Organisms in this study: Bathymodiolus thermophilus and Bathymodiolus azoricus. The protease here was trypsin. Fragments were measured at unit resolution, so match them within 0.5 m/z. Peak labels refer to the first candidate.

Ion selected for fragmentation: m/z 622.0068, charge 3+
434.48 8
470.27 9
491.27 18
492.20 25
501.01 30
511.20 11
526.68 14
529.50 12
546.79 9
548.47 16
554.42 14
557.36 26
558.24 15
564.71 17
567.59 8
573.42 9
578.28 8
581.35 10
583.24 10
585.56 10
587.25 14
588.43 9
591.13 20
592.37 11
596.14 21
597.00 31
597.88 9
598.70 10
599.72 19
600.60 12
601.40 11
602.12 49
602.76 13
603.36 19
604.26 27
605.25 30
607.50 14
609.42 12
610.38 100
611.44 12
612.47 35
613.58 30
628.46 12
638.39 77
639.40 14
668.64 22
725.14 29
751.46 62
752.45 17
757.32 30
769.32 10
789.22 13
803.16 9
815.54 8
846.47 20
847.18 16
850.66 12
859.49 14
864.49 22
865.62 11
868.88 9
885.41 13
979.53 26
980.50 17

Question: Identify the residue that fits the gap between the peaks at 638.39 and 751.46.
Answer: Measured gap 113.07 versus residue mass 113.08: a match to leucine or isoleucine (L/I).

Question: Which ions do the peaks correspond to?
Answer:
ion	m/z
y4	491.27
y5	638.39
y6	751.46
y7	864.49
y8	979.53
y9++	554.42
y11++	668.64
y12++	725.14
y13++	789.22
b6	628.46
b7	757.32
b9++	501.01
b10++	557.36
b15++	859.49
y14++ or y7-H2O	846.47
y5 iso1	639.40
y6 iso1	752.45
y7 iso1	865.62
y8 iso1	980.50

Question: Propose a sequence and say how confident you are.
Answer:
#1 ATDKIVEKDLIFNTEK [99%]